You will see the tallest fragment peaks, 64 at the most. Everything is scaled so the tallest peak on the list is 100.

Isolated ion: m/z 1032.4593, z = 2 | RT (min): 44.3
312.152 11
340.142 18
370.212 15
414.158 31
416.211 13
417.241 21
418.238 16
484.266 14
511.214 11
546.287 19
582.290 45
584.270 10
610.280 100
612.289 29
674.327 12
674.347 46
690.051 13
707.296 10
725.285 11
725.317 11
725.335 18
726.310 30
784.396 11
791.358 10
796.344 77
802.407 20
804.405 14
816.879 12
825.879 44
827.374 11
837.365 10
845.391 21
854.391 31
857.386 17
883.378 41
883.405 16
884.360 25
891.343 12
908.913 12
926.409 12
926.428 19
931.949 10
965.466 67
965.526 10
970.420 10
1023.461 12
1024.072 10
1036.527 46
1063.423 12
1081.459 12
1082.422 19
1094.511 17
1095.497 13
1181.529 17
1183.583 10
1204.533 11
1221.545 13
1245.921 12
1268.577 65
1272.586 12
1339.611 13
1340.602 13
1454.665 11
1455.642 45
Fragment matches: 417.241: y3, 546.287: y4, 674.347: y5, 802.407: y6, 965.466: y7, 1094.511: y8, 1181.529: y9, 1268.577: y10, 1339.611: y11, 1454.665: y12, 825.879: y14++, 854.391: y15++, 926.428: y17++, 414.158: b5, 511.214: b6, 610.280: b7, 725.317: b8, 796.344: b9, 883.378: b10, 970.420: b11, 784.396: y6-H2O, 816.879: y14-H2O++, 845.391: y15-H2O++, 707.296: b8-H2O, 1081.459: b12-H2O, 1082.422: b12-NH3, 582.290: a7, 1023.461: prec-H2O++, 312.152: int(PVD)
Putative peptide: (-17.03)-QTSGGPVDASSEYQQELER
Assignment confidence: 99%
Mass error: -1.9 ppm
Matched intensity: 60%
Bonds covered: 14 of 18
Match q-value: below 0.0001
From protein: ATP synthase peripheral stalk subunit F6, mitochondrial (ATP5PF, P18859)
Species: Homo sapiens
Observed mass: 2062.904 Da

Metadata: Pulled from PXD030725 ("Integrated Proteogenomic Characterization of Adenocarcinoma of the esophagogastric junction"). Species: Homo sapiens. Conditions of this sample: material: esophagogastric junction tissue. The proteins were cleaved with trypsin. Acquisition was done on autoflex.